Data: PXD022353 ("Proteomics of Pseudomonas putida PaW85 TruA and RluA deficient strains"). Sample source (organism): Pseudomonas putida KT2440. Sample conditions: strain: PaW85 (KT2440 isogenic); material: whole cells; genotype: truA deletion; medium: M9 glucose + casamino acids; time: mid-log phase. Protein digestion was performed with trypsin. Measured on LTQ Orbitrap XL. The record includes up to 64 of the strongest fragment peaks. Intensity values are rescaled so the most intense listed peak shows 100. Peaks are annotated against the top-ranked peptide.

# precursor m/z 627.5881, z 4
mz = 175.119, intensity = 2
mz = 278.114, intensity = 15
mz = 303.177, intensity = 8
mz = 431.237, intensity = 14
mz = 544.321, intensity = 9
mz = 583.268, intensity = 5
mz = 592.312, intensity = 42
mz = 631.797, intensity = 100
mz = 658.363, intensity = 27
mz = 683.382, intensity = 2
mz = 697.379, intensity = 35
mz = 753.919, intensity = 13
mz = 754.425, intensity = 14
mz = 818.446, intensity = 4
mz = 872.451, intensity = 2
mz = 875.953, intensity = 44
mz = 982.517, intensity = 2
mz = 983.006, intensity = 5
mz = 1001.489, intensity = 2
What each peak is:
175.119	y1 +R
303.177	y3 +GA
431.237	y4 +Q
544.321	y5 +L
658.363	y6 +N
872.451	y8 +DV
1001.489	y9 +E
592.312	b11^2+
697.379	b13^2+ +PL
753.919	b14^2+ +L
818.446	b15^2+ +E
875.953	b16^2+ +D
982.517	b18^2+ +VN
754.425	b14^2+ iso1
Candidate peptides:
* AREATEAAIRNPLLEDVNLQGAR | probable
Modified residues: none
Formula: C105H179N35O36
Cleavages seen: 10 of 22
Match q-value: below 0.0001
Source protein: Cell division protein FtsZ (ftsZ, Q59692)
Measured neutral mass: 2506.323 Da
Order not shown by the fragments: A1-N11, P12-L13, G21-A22